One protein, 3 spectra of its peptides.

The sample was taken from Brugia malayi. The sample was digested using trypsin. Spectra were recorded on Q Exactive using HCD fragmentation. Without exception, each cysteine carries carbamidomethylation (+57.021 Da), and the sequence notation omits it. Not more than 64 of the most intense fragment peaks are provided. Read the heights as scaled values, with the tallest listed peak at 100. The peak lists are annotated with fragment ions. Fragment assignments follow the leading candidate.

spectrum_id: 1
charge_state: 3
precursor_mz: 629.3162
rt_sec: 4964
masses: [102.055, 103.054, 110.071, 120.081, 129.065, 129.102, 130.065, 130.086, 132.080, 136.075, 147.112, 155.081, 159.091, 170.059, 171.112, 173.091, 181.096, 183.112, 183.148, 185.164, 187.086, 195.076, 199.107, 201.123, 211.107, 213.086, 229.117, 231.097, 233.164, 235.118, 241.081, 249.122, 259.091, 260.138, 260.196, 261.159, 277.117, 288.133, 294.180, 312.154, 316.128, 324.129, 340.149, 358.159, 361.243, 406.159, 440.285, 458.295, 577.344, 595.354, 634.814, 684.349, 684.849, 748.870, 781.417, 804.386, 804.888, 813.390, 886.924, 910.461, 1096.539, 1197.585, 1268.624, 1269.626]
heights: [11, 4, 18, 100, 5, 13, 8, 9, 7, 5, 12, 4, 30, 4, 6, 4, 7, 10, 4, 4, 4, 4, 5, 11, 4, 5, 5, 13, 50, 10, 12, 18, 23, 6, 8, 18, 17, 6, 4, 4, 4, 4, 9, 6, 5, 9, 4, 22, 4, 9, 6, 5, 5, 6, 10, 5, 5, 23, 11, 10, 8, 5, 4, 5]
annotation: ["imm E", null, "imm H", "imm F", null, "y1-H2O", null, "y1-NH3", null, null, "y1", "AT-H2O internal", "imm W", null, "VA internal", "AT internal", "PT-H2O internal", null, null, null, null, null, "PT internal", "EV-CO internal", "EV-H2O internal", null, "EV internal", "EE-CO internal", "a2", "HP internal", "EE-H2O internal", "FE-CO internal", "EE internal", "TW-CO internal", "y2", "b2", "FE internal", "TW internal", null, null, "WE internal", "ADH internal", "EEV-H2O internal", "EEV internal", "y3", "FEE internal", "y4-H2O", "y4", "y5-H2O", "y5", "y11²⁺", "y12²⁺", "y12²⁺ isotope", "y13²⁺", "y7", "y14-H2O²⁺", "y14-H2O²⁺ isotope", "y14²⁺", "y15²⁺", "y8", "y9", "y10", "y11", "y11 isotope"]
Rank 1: IFEEVATWEADHPTLK
ID confidence: 0.99
Other candidates: none close

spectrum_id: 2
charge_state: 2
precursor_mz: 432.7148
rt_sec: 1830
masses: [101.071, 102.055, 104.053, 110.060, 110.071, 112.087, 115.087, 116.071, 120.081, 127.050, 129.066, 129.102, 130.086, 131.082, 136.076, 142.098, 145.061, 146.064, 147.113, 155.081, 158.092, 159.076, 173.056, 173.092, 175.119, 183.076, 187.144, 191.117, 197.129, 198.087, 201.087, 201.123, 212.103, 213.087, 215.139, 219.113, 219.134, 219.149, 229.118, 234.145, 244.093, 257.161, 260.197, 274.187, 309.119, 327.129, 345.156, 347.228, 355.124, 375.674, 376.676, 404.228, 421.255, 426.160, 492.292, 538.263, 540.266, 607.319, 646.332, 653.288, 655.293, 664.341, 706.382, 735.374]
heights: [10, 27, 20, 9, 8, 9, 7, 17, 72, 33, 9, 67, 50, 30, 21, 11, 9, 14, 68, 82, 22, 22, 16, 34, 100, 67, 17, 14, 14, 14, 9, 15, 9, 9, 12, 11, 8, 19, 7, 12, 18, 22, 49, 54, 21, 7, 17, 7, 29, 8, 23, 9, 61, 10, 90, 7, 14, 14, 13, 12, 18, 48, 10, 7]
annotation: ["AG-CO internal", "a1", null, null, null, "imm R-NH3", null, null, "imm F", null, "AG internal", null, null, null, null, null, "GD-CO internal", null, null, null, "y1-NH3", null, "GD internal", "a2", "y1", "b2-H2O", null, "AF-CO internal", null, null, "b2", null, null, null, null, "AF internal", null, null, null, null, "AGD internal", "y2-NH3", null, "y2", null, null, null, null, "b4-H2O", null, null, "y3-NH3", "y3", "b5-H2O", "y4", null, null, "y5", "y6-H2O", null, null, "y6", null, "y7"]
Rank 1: EAGDAFVR
ID confidence: 0.99
Other candidates: none close

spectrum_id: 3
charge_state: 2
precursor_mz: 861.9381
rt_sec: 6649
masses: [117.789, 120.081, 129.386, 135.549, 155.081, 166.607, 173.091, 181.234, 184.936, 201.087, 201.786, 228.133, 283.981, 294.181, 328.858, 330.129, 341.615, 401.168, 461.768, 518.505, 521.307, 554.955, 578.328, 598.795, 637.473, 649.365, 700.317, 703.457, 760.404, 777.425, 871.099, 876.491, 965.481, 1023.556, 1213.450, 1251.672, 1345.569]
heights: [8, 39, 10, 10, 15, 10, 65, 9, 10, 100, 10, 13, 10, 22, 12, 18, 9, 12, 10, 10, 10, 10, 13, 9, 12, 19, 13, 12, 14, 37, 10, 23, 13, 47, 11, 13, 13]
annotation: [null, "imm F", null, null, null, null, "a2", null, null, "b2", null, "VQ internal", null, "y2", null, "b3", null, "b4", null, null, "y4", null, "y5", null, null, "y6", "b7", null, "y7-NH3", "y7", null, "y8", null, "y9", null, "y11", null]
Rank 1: AEEAADLFVQAGNLFK
ID confidence: 0.99
Other candidates: none close

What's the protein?
BMA-SNAP-1, isoform f (Bma-snap-1, A0A1P6BWA9).

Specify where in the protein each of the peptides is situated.
AEEAADLFVQAGNLFK (35-50), EAGDAFVR (57-64), IFEEVATWEADHPTLK (182-197).

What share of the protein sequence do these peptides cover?
40 of its 294 residues (14%).